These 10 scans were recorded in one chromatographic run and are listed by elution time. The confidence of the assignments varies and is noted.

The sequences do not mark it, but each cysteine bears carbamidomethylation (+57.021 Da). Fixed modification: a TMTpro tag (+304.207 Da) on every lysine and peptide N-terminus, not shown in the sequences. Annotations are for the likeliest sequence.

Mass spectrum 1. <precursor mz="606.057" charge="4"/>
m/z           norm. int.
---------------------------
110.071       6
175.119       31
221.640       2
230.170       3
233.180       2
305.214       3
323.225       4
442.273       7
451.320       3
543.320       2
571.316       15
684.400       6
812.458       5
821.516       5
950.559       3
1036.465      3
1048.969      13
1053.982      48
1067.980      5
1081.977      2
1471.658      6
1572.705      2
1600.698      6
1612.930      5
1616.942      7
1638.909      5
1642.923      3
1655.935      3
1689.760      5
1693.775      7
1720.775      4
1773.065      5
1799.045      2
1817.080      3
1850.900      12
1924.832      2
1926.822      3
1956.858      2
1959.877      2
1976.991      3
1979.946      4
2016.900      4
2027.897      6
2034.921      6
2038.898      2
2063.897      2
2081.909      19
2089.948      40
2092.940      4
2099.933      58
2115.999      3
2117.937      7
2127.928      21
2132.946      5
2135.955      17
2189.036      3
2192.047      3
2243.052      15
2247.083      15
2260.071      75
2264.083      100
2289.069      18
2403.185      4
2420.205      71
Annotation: 175.119: y1 +R | 821.516: y4 +VKD | 950.559: y5 +E | 1850.900: y12 | 1979.946: y13 +E | 442.273: b1 +H | 221.640: b1++ | 571.316: b2 +E | 684.400: b3 +L | 812.458: b4 +Q | 1471.658: b9 | 1600.698: b10 +E | 2247.083: b13 +VKD | 1720.775: y11-NH3 | 543.320: a2 | 1572.705: a10 | 110.071: immonium H | 305.214: cleaved tag
Candidate peptides:
1) HELQANCYEEVKDR, carrying a sodium ion in place of a proton (+21.982 Da) at an undetermined site	0.90
Protein: Cofilin-1 (Cfl1, P45592) | Species: Rattus norvegicus

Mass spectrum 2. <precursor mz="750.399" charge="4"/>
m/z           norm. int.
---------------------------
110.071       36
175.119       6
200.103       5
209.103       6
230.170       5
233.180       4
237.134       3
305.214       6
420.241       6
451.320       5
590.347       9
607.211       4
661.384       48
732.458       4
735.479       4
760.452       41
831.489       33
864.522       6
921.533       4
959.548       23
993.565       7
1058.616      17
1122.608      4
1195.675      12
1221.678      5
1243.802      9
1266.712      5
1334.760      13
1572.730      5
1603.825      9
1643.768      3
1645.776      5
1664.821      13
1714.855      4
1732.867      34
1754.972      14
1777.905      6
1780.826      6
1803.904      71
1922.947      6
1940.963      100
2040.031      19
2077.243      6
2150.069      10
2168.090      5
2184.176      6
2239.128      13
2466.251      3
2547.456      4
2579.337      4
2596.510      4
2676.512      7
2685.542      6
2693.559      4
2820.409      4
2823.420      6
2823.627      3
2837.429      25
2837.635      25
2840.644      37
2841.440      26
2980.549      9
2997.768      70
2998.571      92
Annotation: 175.119: y1 +R | 735.479: y3 +QK | 864.522: y4 +E | 993.565: y5 +E | 1122.608: y6 +E | 1221.678: y7 +V | 1334.760: y8 +I | 1603.825: y11 +N[Ammonia-loss]GD | 1732.867: y12 +E | 1803.904: y13 +A | 1940.963: y14 +H | 2040.031: y15 +V | 2168.090: y16 +Q | 2239.128: y17 +A | 2466.251: y20 +GAV | 2579.337: y21 +L | 420.241: b1 +D | 590.347: b3 +LG | 661.384: b4 +A | 760.452: b5 +V | 831.489: b6 +A | 959.548: b7 +Q | 1058.616: b8 +V | 1195.675: b9 +H | 1266.712: b10 +A | 1664.821: b14 | 1777.905: b15 +I | 1714.855: y12-H2O | 1922.947: y14-H2O | 2150.069: y16-H2O | 732.458: a5 | 2998.571: precursor | 200.103: internal AQ | 209.103: internal HA | 237.134: internal VH | 110.071: immonium H | 305.214: cleaved tag
Candidate peptides:
1) DLGAVAQVHAEN[Ammonia-loss]GDIVEEEQKR	0.70
2) something unlisted	0.30

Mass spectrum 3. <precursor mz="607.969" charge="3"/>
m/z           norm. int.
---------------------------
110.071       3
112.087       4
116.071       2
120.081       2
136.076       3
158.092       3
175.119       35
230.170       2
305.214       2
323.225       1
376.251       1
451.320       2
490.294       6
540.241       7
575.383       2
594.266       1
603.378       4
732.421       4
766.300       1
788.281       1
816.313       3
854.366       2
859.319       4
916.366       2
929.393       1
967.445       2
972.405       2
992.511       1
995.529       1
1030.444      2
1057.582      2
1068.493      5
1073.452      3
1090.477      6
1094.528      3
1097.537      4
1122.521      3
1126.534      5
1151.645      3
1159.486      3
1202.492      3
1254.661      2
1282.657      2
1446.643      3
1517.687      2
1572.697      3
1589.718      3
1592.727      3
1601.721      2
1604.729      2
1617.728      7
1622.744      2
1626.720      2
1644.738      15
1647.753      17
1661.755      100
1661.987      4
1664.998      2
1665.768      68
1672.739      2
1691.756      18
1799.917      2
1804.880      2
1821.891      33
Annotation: 175.119: y1 +R | 540.241: y4 +YSD | 854.366: y7 +ANE | 967.445: y8 +I | 1068.493: y9 +T | 1446.643: y13 | 376.251: b1 +A | 490.294: b3 +GG | 603.378: b4 +I | 1282.657: b10 | 158.092: y1-NH3 | 766.300: y6-NH3 | 1202.492: y10-NH3 | 575.383: a4 | 1254.661: a10 | 1821.891: precursor | 112.087: immonium R-NH3 | 136.076: immonium Y | 305.214: cleaved tag
Candidate peptides:
1) AGGIETIANEYSDR, carrying a sodium ion in place of a proton (+21.982 Da) at an undetermined site	0.90
Protein: Heat shock 70 kDa protein 4 (Hspa4, O88600) | Species: Rattus norvegicus

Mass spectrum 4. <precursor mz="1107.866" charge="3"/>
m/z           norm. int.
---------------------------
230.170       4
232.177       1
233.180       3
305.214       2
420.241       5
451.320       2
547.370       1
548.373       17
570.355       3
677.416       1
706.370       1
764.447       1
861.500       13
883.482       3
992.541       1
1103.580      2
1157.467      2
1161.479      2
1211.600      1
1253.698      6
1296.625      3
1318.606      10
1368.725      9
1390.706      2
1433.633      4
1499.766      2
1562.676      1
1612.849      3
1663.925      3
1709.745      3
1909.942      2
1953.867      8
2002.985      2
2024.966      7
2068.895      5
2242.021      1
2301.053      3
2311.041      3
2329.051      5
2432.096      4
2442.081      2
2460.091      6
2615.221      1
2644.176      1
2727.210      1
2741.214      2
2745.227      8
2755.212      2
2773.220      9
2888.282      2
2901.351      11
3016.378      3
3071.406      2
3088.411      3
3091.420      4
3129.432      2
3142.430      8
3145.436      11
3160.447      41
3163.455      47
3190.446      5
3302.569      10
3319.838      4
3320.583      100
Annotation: 451.320: y1 +K | 548.373: y2 +P | 677.416: y3 +E | 764.447: y4 +S | 861.500: y5 +P | 992.541: y6 +M | 1296.625: y9 +CGS | 1433.633: y10 +D[Cation:Na] | 1562.676: y11 +E | 1709.745: y12 +F | 1953.867: y14 +MI | 2068.895: y15 +D | 420.241: b1 +D | 706.370: b4 +SAQ | 1253.698: b6 +KD | 1368.725: b7 +D | 1499.766: b8 +M | 1612.849: b9 +I | 305.214: cleaved tag
Candidate peptides:
1) DSAQKDDMIFEDCGSMPSEPK plus a sodium ion in place of a proton (+21.982 Da), site not determined	0.90
Protein: Sodium/potassium-transporting ATPase subunit beta-1 (Atp1b1, P07340) | Species: Rattus norvegicus

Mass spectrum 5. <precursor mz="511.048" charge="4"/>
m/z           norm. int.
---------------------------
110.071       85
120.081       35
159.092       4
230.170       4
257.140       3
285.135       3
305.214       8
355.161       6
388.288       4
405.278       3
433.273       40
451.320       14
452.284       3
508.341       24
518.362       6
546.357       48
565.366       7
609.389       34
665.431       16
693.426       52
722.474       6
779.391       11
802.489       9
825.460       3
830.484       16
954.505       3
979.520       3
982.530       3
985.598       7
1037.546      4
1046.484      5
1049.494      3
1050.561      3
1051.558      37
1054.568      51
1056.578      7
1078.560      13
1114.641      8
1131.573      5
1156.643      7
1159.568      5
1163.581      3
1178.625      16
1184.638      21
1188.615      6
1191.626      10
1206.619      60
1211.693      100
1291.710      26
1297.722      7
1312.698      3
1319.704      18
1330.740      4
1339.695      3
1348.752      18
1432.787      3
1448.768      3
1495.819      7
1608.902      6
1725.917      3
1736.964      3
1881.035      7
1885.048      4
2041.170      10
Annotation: 451.320: y1 +K | 508.341: y2 +G | 609.389: y3 +T | 722.474: y4 +I | 1114.641: y7 +E[Cation:Na]QL | 1211.693: y8 +P | 1348.752: y9 +H | 1495.819: y10 +F | 1608.902: y11 +L | 433.273: b1 +Q | 546.357: b2 +L | 693.426: b3 +F | 830.484: b4 +H | 1078.560: b6 +PE[Cation:Na] | 1206.619: b7 +Q | 1319.704: b8 +L | 1432.787: b9 +I | 1330.740: y9-H2O | 1188.615: b7-H2O | 405.278: a1 | 518.362: a2 | 665.431: a3 | 802.489: a4 | 1050.561: a6 | 1178.625: a7 | 1291.710: a8 | 2041.170: precursor | 257.140: internal FH-CO | 285.135: internal FH | 110.071: immonium H | 120.081: immonium F | 305.214: cleaved tag
Candidate peptides:
1) QLFHPEQLITGK and a sodium ion in place of a proton (+21.982 Da), position not fixed by the fragments	0.90

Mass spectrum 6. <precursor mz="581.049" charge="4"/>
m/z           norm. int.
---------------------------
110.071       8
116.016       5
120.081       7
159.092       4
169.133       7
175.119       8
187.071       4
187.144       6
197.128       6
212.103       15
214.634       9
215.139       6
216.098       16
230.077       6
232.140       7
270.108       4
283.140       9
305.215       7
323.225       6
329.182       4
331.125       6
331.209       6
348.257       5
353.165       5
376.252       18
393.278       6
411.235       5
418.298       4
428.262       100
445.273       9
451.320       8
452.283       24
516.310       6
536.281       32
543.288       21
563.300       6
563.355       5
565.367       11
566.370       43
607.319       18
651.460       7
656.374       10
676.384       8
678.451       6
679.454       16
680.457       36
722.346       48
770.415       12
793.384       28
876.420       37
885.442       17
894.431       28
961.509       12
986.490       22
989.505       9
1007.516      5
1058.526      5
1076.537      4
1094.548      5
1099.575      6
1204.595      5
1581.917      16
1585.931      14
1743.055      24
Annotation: 175.119: y1 +R | 232.140: y2 +G | 331.209: y3 +V | 428.262: y4 +P | 214.634: y4++ | 543.288: y5 +D | 656.374: y6 +I | 770.415: y7 +N | 885.442: y8 +N[Deamidated] | 986.490: y9 +T | 1099.575: y10 +I | 376.252: b1 +A | 536.281: b2 +C | 607.319: b3 +A | 722.346: b4 +D | 793.384: b5 +A | 894.431: b6 +T | 1007.516: b7 +L | 1094.548: b8 +S | 411.235: y4-NH3 | 876.420: b6-H2O | 989.505: b7-H2O | 1076.537: b8-H2O | 1204.595: b9-H2O | 348.257: a1 | 169.133: internal PV-CO | 187.071: internal AD | 187.144: internal TL-CO | 197.128: internal PV | 215.139: internal TL | 216.098: internal SQ | 230.077: internal N[Deamidated]N | 329.182: internal LSQ | 331.125: internal TN[Deamidated]N | 305.215: cleaved tag
Candidate peptides:
1) ACADATLSQITN[Deamidated]NIDPVGR	0.98
Modifications: deamidation on N12 | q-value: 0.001

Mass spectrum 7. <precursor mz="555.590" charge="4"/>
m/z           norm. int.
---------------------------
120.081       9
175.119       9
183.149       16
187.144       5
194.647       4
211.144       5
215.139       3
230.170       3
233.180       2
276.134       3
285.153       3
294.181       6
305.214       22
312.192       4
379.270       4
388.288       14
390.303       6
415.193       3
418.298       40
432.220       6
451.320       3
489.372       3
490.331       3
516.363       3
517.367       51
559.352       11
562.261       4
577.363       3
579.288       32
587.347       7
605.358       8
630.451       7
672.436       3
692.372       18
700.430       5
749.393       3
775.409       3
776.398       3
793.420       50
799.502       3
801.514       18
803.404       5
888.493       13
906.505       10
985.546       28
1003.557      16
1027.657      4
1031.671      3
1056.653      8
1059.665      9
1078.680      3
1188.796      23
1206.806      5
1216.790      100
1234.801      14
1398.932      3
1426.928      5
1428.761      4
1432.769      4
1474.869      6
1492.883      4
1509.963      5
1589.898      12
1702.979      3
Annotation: 175.119: y1 +R | 432.220: y3 +QE | 579.288: y4 +F | 692.372: y5 +I | 793.420: y6 +T | 906.505: y7 +I | 1003.557: y8 +P | 1492.883: y10 +GK | 1589.898: y11 +N[Ammonia-loss] | 1702.979: y12 +I | 418.298: b1 +L | 517.367: b2 +V | 630.451: b3 +I | 1216.790: b6 +N[Ammonia-loss]GK | 1426.928: b8 +PI | 415.193: y3-NH3 | 562.261: y4-NH3 | 775.409: y6-H2O | 776.398: y6-NH3 | 888.493: y7-H2O | 985.546: y8-H2O | 1474.869: y10-H2O | 1509.963: b9-H2O | 390.303: a1 | 489.372: a2 | 1188.796: a6 | 1398.932: a8 | 183.149: internal PI-CO | 187.144: internal IT-CO | 211.144: internal PI | 215.139: internal IT | 276.134: internal FQ | 294.181: internal PIT-H2O | 312.192: internal PIT | 490.331: internal GK | 587.347: internal N[Ammonia-loss]GK | 700.430: internal IN[Ammonia-loss]GK | 120.081: immonium F | 305.214: cleaved tag
Candidate peptides:
1) LVIN[Ammonia-loss]GKPITIFQER	0.90
Modifications: ammonia loss on N4 | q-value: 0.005

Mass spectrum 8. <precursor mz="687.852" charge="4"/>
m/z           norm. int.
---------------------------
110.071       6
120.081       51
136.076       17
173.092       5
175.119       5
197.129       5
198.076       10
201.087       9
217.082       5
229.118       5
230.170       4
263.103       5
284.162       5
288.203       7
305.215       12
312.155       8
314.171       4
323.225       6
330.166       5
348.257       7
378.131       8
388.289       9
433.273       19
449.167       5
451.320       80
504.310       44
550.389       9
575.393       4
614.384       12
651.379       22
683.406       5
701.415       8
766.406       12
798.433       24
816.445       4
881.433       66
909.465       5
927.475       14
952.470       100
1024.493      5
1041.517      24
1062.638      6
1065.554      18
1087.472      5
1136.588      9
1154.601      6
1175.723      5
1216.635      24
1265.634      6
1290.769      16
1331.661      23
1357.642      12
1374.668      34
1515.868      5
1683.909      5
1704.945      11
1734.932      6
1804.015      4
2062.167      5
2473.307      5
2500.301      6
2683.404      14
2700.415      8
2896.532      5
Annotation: 451.320: y1 +K | 614.384: y2 +Y | 683.406: y3 +S[Dehydrated] | 798.433: y4 +D | 927.475: y5 +E | 1041.517: y6 +N | 1154.601: y7 +L | 433.273: b1 +Q | 504.310: b2 +A | 651.379: b3 +F | 766.406: b4 +D | 881.433: b5 +D | 952.470: b6 +A | 1065.554: b7 +I | 1136.588: b8 +A | 1265.634: b9 +E | 909.465: y5-H2O | 1024.493: y6-NH3 | 173.092: internal AE-CO | 201.087: internal AE | 217.082: internal DT | 229.118: internal LD | 263.103: internal FD | 312.155: internal LDT-H2O | 314.171: internal IAE | 330.166: internal LDT | 378.131: internal FDD | 449.167: internal AFDD | 120.081: immonium F | 136.076: immonium Y | 305.215: cleaved tag
Candidate peptides:
1) QAFDDAIAELDTLNEDS[Dehydrated]YK	0.45
2) QAFDDAIAELDTLNE[Dehydrated]DSYK	0.30
3) QAFDDAIAELDTLNED[Dehydrated]SYK	0.15
Positional isomers that this scan does not fully resolve.
Protein: 14-3-3 protein eta (Ywhah, P68511) | Species: Rattus norvegicus

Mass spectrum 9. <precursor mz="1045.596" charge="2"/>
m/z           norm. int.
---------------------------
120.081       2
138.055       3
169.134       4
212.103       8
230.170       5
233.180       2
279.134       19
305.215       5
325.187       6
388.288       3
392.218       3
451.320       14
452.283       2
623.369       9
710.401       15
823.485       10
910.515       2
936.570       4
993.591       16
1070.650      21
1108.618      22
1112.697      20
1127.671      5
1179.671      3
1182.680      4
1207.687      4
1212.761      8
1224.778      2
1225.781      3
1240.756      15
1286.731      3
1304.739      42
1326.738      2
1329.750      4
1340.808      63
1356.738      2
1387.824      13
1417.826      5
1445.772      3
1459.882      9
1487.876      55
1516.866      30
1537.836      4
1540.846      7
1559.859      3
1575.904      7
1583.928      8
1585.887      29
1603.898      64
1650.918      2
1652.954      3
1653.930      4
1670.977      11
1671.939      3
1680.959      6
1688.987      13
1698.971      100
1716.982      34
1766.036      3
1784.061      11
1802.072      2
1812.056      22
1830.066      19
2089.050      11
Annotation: 279.134: y2 +PY | 392.218: y3 +L | 452.283: b1 +F | 1112.697: b4 +KLD | 1225.781: b5 +L | 1340.808: b6 +D | 1487.876: b7 +F | 1698.971: b9 +PN | 1812.056: b10 +L | 1680.959: b9-H2O | 1459.882: a7 | 1670.977: a9 | 1784.061: a10 | 325.187: internal PNL | 120.081: immonium F | 305.215: cleaved tag
Candidate peptides:
1) FKLDLDFPNLPY	0.99
Modifications: only the fixed ones | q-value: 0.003 | Peptide ends: one end was not made by the enzyme

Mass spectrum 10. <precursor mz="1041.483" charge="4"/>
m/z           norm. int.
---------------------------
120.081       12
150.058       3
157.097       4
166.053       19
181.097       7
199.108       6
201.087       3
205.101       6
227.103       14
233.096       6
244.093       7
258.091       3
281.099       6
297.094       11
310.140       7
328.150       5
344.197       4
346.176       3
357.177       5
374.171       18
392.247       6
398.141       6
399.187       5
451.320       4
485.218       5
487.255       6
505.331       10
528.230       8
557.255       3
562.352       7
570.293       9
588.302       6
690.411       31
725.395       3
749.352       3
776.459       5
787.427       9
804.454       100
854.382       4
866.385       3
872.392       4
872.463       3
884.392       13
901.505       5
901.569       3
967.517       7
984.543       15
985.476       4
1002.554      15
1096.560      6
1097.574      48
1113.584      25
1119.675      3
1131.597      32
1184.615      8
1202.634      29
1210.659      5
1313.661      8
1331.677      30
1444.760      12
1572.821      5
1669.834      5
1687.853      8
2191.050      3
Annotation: 166.053: y1 +M[Oxidation] | 297.094: y2 +M | 398.141: y3 +T | 884.392: y7 | 392.247: b1 +S | 505.331: b2 +L | 562.352: b3 +G | 690.411: b4 +Q | 804.454: b5 +N | 901.505: b6 +P | 1002.554: b7 +T | 1131.597: b8 +E | 1202.634: b9 +A | 1331.677: b10 +E | 1444.760: b11 +L | 1572.821: b12 +Q | 1687.853: b13 +D | 233.096: y2-CH4SO | 866.385: y7-H2O | 787.427: b5-NH3 | 984.543: b7-H2O | 1113.584: b8-H2O | 1184.615: b9-H2O | 1313.661: b10-H2O | 1669.834: b13-H2O | 776.459: a5 | 181.097: internal PT-H2O | 199.108: internal PT | 201.087: internal EA | 227.103: internal PE | 244.093: internal QD | 310.140: internal PTE-H2O | 328.150: internal PTE | 357.177: internal LQD | 374.171: internal FPE | 399.187: internal PTEA | 487.255: internal PEFL | 528.230: internal PTEAE | 588.302: internal PEFLT | 120.081: immonium F
Candidate peptides:
1) SLGQNPTEAELQDMINEVDADGNGTIDFPEFLTMM[Oxidation]	0.75
2) SLGQNPTEAELQDMINEVDADGNGTIDFPEFLTM[Oxidation]M	0.20
Positional isomers that this scan does not fully resolve.

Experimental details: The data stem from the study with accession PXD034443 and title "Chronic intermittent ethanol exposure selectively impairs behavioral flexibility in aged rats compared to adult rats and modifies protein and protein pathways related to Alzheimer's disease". Sample organism: Rattus norvegicus. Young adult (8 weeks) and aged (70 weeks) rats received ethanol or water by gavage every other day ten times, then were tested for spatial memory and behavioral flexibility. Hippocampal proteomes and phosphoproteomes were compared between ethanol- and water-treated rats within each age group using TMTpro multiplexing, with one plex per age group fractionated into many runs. Experimental condition: material: hippocampus; time: aged (70 weeks old at start); tmt mix: ethanol gavage and water gavage rats; fraction: 15. The protease here was trypsin. Instrument: Q Exactive HF.